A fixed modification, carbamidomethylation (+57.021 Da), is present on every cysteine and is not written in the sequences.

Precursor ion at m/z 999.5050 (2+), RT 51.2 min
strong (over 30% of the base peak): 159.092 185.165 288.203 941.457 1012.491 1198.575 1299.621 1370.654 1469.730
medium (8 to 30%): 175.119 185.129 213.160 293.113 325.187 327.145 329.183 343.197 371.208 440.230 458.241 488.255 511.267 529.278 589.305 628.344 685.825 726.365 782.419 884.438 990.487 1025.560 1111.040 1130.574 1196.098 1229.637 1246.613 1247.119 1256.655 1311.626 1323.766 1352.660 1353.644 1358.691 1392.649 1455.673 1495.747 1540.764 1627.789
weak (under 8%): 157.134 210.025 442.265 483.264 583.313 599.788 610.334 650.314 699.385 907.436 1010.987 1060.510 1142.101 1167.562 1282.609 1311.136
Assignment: ALWSAVATWAGGTHTGANAR, very strong, 99%
Chemical formula: C88H132N28O26 | Monoisotopic mass: 1996.9868 Da | Precursor mass error: +4.3 ppm | Intensity explained: 64% | Protein match: Serine-Carboxyl Peptidase (FRAAL0791, Q0RSK2) | Precursor neutral mass: 1996.995 Da | Order not shown by the fragments: A1-L2, G12-T13, G16-A19
Peaks accounted for:
  157.134 a2
  159.092 immonium W
  175.119 y1
  185.129 b2
  329.183 int(SAVA)
  343.197 int(AVAT)
  371.208 b3
  440.230 b4-H2O
  458.241 b4
  488.255 y5
  511.267 b5-H2O
  529.278 b5
  589.305 y6
  599.788 y12++
  610.334 b6-H2O
  628.344 b6
  650.314 y13++
  685.825 y14++
  699.385 b7
  726.365 y7
  782.419 b8-H2O
  884.438 y9
  907.436 y18++
  941.457 y10
  990.487 prec-H2O++
  1012.491 y11
  1198.575 y12
  1282.609 y13-NH3
  1299.621 y13
  1352.660 y14-H2O
  1353.644 y14-NH3
  1370.654 y14
  1469.730 y15
  1540.764 y16
  1627.789 y17

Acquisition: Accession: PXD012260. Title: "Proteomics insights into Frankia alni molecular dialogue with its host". This sample is of Frankia alni ACN14a origin. Experimental condition: strain: ACN14a. Proteolysis: trypsin. The instrument was Q Exactive.